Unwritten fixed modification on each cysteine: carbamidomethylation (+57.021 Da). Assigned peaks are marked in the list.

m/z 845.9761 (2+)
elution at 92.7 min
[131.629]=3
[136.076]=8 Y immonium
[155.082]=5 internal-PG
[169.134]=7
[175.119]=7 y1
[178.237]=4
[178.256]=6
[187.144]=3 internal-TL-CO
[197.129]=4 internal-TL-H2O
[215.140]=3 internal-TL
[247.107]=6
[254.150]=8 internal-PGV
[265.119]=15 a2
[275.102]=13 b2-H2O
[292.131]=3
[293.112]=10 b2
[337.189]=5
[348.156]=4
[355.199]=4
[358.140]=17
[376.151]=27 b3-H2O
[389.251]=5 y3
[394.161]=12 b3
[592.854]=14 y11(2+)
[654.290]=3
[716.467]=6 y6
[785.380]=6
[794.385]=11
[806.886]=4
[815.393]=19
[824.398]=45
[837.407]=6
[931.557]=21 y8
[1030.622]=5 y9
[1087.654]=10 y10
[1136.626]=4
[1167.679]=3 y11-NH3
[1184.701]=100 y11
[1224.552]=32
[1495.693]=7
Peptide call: EYTLPGVSQTLILTR, almost certain
Modified residues: none
Calculated mass: 1689.9301 Da
Mass error: +4.4 ppm
Share of listed intensity explained: 59%
Bonds covered: 9 of 14
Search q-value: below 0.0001
Precursor neutral mass: 1689.938 Da
Stretches of unproven order: E1-Y2, S8-Q9, T10-I12, L13-T14

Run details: Sample species: Moorella thermoacetica ATCC 39073. Sample details: strain: ATCC 39073. Peptides were generated by digestion with trypsin. The instrument in this experiment was Orbitrap Fusion Lumos; ions were fragmented by HCD.